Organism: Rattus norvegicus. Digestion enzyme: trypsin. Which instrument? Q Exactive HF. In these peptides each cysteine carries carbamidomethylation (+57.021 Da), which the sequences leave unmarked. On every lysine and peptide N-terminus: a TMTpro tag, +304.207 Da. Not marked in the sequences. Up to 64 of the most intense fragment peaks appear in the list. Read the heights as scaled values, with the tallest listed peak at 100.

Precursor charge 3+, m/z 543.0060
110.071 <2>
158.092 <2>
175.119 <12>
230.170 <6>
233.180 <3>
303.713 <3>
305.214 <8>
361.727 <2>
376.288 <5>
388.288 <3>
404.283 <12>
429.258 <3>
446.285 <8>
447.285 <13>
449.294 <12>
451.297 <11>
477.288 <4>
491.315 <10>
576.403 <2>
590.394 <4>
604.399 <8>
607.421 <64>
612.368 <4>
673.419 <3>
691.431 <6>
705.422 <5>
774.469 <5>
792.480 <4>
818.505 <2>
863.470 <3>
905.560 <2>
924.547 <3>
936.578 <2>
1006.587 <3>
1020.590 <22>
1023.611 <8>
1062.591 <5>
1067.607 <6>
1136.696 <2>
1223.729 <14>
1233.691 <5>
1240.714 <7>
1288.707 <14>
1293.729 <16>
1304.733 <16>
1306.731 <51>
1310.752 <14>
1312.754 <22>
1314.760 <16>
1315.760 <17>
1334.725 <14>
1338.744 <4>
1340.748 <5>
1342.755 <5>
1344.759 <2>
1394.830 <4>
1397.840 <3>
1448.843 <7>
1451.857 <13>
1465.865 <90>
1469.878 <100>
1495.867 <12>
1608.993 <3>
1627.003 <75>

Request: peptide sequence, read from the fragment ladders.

Neutral mass 1625.996 Da (precursor m/z 543.0060, 3+).

y ions in order from the C-terminus, measured from water plus a proton (19.018):
y1 175.119: +156.101 = R
y2 607.421: +432.302 = K(+304.21)
y 936.578: +329.157 = residues left unassigned
y 1023.611: +87.033 = S
y 1136.696: +113.085 = L/I
y 1223.729: +87.033 = S
Spacing between the final y ion and MH+: 403.27 = V with the terminal +304.21

b series (read from the N-terminus; start 1.007, a proton):
b1 404.283: +403.276 = V with the terminal +304.21
b2 491.315: +87.032 = S
b3 604.399: +113.084 = L/I
b4 691.431: +87.032 = S
b5 792.480: +101.049 = T
b6 905.560: +113.080 = L/I
b7 1020.590: +115.030 = a mass that would fit D
(MH+ - H2O) less the final b ion: 588.40 = a gap that could be K(+304.21) + R

Sequence with mass gaps: VSLSTL[115.030]KR. Read L as L or I.

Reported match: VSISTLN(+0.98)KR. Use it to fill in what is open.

N(+0.98) weighs 115.027, for the gap of 115.030.
Total: 1625.996 Da calculated, 1625.996 Da from the precursor.

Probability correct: 0.99
Peak annotations: 158.092 -> y1-NH3 | 175.119 -> y1 | 305.214 -> tag ion | 361.727 -> y3++ | 376.288 -> a1 | 404.283 -> b1 | 491.315 -> b2 | 576.403 -> a3 | 590.394 -> y2-NH3 | 604.399 -> b3 | 607.421 -> y2 | 612.368 -> y8++ | 673.419 -> b4-H2O | 691.431 -> b4 | 705.422 -> y3-NH3 | 774.469 -> b5-H2O | 792.480 -> b5 | 818.505 -> y4-NH3 | 905.560 -> b6 | 936.578 -> y5 | 1006.587 -> y6-NH3 | 1020.590 -> b7 | 1023.611 -> y6 | 1136.696 -> y7 | 1223.729 -> y8 | 1627.003 -> precursor